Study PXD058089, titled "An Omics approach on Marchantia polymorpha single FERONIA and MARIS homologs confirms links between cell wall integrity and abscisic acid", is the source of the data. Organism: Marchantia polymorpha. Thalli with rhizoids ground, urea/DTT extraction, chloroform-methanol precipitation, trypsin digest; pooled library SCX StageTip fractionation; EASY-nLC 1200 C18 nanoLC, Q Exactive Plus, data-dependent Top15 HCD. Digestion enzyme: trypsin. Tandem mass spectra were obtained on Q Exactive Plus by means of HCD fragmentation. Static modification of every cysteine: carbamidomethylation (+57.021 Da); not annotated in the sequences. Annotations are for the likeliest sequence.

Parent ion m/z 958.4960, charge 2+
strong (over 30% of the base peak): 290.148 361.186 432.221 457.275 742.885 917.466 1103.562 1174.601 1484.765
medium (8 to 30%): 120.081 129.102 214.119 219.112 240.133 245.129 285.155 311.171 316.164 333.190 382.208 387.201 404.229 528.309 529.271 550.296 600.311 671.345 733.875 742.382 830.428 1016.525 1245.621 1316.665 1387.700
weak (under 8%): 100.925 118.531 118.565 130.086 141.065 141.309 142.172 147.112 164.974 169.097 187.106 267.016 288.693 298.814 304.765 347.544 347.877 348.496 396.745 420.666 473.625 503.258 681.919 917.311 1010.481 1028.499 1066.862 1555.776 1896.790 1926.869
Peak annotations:
147.112	y1 +K
457.275	y5
528.309	y6 +A
830.428	y10
917.466	y11 +S
1016.525	y12 +V
1103.562	y13 +S
1174.601	y14 +A
1245.621	y15 +A
1316.665	y16 +A
1387.700	y17 +A
1484.765	y18 +P
742.885	y18^2
1555.776	y19 +A
219.112	b2 +FA
290.148	b3 +A
361.186	b4 +A
432.221	b5 +A
529.271	b6 +P
600.311	b7 +A
671.345	b8 +A
742.382	b9 +A
129.102	y1-H2O
130.086	y1-NH3
733.875	y18-H2O^2
333.190	a4
404.229	a5
169.097	int AP
187.106	int SV
214.119	int AAA
240.133	int AAP
285.155	int AAAA
311.171	int AAAP
382.208	int PAAAA
120.081	F immonium
Top hit: FAAAAPAAAASVSSGSAAPAAAK
How sure: 99%
Other possibilities: n/a
Modified residues: none | Chemical formula: C83H134N24O28 | Calculated mass: 1914.9799 Da | Error: -1.3 ppm | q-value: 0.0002 | Source protein: 60S acidic ribosomal protein P0 (Mp_1g06170, A0AAF6AM25) | Measured neutral mass: 1914.977 Da